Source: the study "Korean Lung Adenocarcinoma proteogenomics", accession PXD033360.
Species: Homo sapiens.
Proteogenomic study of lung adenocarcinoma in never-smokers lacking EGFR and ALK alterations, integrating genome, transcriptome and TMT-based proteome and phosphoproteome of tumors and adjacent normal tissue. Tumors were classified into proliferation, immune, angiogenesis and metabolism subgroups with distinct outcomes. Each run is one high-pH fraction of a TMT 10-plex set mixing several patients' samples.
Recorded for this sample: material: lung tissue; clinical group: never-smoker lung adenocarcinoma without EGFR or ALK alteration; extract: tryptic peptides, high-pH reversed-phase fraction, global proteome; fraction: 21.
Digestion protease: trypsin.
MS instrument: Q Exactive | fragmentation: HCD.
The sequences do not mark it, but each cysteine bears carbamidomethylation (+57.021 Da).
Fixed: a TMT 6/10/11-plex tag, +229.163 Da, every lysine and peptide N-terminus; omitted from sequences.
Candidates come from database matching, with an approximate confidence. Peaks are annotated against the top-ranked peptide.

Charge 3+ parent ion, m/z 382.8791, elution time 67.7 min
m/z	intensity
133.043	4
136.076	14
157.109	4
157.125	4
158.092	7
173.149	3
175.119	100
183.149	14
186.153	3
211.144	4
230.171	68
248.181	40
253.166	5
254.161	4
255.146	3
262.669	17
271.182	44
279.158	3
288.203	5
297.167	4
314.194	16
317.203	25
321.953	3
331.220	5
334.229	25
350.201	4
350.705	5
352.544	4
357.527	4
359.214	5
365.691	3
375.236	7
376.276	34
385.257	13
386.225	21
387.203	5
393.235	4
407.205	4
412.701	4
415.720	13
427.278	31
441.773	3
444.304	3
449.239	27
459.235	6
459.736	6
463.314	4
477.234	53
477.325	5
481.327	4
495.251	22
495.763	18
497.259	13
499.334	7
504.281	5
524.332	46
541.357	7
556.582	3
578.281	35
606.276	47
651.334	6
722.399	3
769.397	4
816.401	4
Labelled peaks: {"y1 +R": 175.119, "y2 +R": 331.220, "y3 +I": 444.304, "y4 +P": 541.357, "y4²⁺": 271.182, "y6²⁺ +CE": 415.720, "b1 +S": 317.203, "b2 +C": 477.234, "b3 +E": 606.276, "y1-H2O": 157.109, "y1-NH3": 158.092, "y2-NH3": 314.194, "y3-NH3": 427.278, "y4-NH3": 524.332, "y4-NH3²⁺": 262.669, "y6-NH3²⁺": 407.205, "a2": 449.239, "a3": 578.281, "int(PI-CO)": 183.149, "int(PI)": 211.144, "imm C(cam)": 133.043, "intact tag": 230.171}
Proposed peptide: SCEPIRR [99%]
Modifications: only the fixed ones; Chemical formula: C44[13C]4H84N15[15N]O14S; Error: -2.0 ppm; Share of listed intensity explained: 63%; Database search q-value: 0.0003; Protein: Deoxynucleotidyltransferase terminal-interacting protein 1 (DNTTIP1, Q9H147); Organism: Homo sapiens; Observed mass: 1145.615 Da